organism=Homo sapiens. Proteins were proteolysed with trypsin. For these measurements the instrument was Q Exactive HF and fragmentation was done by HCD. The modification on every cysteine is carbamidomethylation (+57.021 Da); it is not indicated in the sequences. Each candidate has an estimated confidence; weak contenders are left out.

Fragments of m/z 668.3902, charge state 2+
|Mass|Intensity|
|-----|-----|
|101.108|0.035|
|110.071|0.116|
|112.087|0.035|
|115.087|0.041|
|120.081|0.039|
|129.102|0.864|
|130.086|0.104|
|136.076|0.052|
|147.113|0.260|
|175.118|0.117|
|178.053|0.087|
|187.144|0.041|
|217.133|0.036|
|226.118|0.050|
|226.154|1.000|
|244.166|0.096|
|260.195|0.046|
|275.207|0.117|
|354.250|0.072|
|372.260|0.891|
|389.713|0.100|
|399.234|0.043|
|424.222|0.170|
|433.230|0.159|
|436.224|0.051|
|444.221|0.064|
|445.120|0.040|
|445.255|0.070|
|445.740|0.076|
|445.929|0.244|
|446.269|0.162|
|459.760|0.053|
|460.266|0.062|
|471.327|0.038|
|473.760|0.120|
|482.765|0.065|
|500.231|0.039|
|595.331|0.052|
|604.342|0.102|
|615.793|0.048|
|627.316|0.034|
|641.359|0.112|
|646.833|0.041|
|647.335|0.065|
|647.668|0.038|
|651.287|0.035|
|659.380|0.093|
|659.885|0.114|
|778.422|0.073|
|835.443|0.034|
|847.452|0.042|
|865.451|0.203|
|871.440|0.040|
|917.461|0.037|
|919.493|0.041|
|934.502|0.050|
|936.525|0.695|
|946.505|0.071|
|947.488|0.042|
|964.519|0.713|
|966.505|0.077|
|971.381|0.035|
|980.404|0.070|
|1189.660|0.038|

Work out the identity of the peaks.
101.108,Imm-K
110.071,Imm-H
112.087,Imm-R-NH3
129.102,y1-H2O
130.086,y1-NH3
147.113,y1
226.154,int PK
275.207,y2
354.250,y3-H2O
372.260,y3
389.713,b6^2
399.234,b3
424.222,b7-H2O^2
433.230,b7^2
460.266,y8-H2O^2
471.327,y4
473.760,b8-H2O^2
482.765,b8^2
595.331,b10^2
641.359,b5
659.380,precursor-H2O^2
659.885,precursor-H2O^2 isotope
778.422,b6
865.451,b7
936.525,a8
946.505,b8-H2O
947.488,b8-NH3
964.519,b8
1189.660,b10

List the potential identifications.
RLEIEHSVPKK, 99%

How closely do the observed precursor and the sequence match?
Theory gives m/z 668.3908; the error is then -0.9 ppm.

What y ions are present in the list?
y1, y2, y3 and y4.

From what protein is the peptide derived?
Insulin-like growth factor 2 mRNA-binding protein 1 (IGF2BP1, Q9NZI8), residues 67 to 77.